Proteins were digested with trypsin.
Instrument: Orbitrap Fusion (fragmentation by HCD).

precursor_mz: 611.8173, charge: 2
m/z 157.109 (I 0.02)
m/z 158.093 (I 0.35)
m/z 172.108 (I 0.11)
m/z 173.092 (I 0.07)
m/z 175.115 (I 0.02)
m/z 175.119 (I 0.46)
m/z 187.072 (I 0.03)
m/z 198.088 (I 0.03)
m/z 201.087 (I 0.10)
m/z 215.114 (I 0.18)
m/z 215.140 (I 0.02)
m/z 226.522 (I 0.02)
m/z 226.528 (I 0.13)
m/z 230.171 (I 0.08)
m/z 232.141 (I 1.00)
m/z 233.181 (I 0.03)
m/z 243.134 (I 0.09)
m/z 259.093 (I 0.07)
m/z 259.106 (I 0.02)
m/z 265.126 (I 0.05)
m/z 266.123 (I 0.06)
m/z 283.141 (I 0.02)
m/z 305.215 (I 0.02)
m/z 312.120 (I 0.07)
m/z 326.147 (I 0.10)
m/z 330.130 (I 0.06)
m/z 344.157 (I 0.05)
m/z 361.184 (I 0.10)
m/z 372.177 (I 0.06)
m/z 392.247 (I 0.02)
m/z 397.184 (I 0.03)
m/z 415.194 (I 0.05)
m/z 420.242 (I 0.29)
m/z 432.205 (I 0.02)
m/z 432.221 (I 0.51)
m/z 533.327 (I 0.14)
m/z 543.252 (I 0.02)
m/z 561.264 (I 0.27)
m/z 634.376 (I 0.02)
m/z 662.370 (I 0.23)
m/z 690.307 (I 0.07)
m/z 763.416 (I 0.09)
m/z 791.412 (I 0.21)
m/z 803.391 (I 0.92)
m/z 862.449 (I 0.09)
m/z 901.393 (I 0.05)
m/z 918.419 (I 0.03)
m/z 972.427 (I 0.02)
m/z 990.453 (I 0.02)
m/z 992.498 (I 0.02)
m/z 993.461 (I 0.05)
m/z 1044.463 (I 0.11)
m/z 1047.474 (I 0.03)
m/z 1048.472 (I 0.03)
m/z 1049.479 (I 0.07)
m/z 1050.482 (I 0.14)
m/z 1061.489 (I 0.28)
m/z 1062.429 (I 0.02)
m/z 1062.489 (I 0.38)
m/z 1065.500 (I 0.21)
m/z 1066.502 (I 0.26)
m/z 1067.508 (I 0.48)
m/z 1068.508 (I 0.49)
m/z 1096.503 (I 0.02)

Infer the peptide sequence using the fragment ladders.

The neutral mass is 1221.620 Da for the 2+ precursor at m/z 611.8173.

Start at 19.018 (water plus a proton) and follow the y series from the C-terminus:
y1 175.119: +156.101 = R
y2 232.141: +57.022 = G
y3 361.184: +129.043 = E
y4 432.221: +71.037 = A
y5 561.264: +129.043 = E
y6 690.307: +129.043 = E
y7 803.391: +113.084 = L/I
Beyond the last y ion, up to the whole peptide (MH+): 419.24 = D with the terminal +304.21

Series: b; read from: N-terminus; start: a proton (1.007):
b1 420.242: +419.235 = D with the terminal +304.21
b2 533.327: +113.085 = L/I
b3 662.370: +129.043 = E
b4 791.412: +129.042 = E
b5 862.449: +71.037 = A
Gap from the last b ion to MH+ - H2O: 342.17 = possibly R + W

The peptide that matches is (tmtpro)-DLEEAEGR, with a calculated mass of 1221.616 Da. The steps do not tell L from I, so the letters chosen there are not shown by the ladders.

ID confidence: 0.99
Peak annotations:
mz,ion
232.141,y2
803.391,y7
432.221,y4
175.119,y1
158.093,y1-NH3
420.242,b1
561.264,y5
662.370,b3
791.412,b4
215.114,y2-NH3
533.327,b2
201.087,internal EA
361.184,y3
243.134,internal LE
862.449,b5
763.416,a4
259.093,internal EE
173.092,internal EA-CO
312.120,internal EEA-H2O
690.307,y6
372.177,internal LEE
330.130,internal EEA
415.194,y4-NH3
344.157,y3-NH3
187.072,internal EG
157.109,y1-H2O
634.376,a3
543.252,y5-H2O
305.215,intact tag
392.247,a1
215.140,internal LE-CO